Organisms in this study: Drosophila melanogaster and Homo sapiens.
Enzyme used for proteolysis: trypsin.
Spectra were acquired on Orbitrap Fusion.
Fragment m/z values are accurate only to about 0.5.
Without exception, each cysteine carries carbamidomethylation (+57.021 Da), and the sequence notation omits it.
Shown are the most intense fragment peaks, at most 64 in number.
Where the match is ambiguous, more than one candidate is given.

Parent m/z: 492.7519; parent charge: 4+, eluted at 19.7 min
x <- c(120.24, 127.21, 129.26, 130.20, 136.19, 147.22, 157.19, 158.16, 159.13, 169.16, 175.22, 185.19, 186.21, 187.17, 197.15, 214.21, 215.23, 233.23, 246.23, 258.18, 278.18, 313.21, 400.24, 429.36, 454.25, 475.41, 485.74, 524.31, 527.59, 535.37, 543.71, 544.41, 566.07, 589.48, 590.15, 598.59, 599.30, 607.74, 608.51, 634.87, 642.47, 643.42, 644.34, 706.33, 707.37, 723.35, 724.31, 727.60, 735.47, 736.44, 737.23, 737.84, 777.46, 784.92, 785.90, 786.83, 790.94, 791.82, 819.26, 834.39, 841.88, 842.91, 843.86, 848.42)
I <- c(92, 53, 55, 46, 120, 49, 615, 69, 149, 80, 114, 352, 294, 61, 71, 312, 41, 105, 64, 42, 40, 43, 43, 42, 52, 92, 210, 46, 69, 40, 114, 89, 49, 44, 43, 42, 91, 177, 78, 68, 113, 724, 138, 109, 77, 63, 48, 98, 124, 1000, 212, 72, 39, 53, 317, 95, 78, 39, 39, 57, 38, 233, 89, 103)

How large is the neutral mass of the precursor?
1966.978 Da, found by subtracting 1.00728 from the m/z and multiplying the difference by 4.

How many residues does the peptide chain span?
The peptide has 16 residues.

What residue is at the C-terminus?
R (arginine).

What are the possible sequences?
ALVNVWAQHLSEECRR, probability 99%

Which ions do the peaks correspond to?
736.44 y11^2, 643.42 y10^2, 157.19 a2 or y1-18, 185.19 b2, 785.90 y12^2, 842.91 y13^2, 607.74 y9^2, 159.13 imm(W), 543.71 y8^2, 175.22 y1, 475.41 y7^2, 313.21 y2-18